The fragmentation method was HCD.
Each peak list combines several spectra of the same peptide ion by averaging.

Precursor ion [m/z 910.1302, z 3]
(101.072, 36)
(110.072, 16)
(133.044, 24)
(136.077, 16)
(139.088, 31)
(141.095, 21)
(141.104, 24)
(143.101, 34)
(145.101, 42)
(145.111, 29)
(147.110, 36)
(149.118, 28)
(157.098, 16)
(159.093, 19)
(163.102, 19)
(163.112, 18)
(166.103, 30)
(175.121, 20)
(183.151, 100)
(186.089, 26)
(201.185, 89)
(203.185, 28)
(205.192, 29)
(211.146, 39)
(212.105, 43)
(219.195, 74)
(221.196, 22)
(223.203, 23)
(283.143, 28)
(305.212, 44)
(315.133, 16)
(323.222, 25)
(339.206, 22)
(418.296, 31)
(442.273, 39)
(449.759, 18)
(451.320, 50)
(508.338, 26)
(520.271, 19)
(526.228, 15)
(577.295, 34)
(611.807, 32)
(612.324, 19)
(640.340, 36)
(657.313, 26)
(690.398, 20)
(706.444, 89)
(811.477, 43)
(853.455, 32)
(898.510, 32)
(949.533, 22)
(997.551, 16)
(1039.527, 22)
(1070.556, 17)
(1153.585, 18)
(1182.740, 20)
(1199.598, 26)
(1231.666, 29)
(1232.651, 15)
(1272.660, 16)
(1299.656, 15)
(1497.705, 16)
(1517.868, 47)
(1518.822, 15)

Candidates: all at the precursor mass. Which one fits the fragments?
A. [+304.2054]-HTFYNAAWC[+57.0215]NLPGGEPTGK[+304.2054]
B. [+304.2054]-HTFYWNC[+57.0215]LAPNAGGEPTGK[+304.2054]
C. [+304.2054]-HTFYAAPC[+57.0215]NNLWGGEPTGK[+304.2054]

B
Matched b and y ions stand at 7 for A, 14 for B and 7 for C.

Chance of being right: 99%
Identified fragments: 110.072 -> imm. H | 133.044 -> imm. C(cam) | 136.077 -> imm. Y | 159.093 -> imm. W | 186.089 -> AGG internal | 283.143 -> APN internal | 305.212 -> whole tag | 315.133 -> AGGE internal | 442.273 -> b1 | 451.320 -> y1 | 508.338 -> y2 | 520.271 -> b5(2+) | 526.228 -> PNAGGE internal | 577.295 -> b6(2+) | 657.313 -> b7(2+) | 690.398 -> b3 | 706.444 -> y4 | 853.455 -> b4 | 949.533 -> y7 | 1039.527 -> b5 | 1153.585 -> b6 | 1231.666 -> y10 | 1232.651 -> y10 M+1 | 1497.705 -> b9